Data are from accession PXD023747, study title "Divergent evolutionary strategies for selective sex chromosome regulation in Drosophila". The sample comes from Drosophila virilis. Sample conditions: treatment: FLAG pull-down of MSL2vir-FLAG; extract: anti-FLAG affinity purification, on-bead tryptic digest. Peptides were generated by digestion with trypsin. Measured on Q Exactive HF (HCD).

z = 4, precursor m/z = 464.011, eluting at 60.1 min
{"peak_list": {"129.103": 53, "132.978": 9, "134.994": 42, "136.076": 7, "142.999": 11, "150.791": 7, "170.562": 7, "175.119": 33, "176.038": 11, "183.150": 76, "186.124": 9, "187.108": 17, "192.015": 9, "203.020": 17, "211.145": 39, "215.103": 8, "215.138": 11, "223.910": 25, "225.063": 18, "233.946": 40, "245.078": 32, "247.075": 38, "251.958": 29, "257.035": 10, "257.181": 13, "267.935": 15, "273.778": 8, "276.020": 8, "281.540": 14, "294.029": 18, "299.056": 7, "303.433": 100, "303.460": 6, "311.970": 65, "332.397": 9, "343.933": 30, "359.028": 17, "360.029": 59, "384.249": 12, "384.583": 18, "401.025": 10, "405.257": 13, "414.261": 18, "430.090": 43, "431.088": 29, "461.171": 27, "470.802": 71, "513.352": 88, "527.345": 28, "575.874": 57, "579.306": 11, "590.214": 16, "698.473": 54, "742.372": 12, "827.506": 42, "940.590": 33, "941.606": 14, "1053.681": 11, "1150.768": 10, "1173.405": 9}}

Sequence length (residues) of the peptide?
The peptide is 16 residues long.

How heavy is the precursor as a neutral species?
1852.015 Da, i.e. (m/z − 1.00728) × 4.

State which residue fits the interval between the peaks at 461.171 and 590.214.
Spacing 129.043 -> glutamate (E), residue mass 129.043.

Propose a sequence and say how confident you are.
MDVDELPLLEGKPIKR (prob. 99%)

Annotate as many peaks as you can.
ion	m/z
y1	175.12
b2	247.08
y4++	257.18
y10+++	384.25
y7-H2O++	405.26
y7++	414.26
b4	461.17
y8++	470.80
y4	513.35
y9++	527.35
y10++	575.87
b5	590.21
y6	698.47
y7	827.51
y8	940.59
y9	1053.68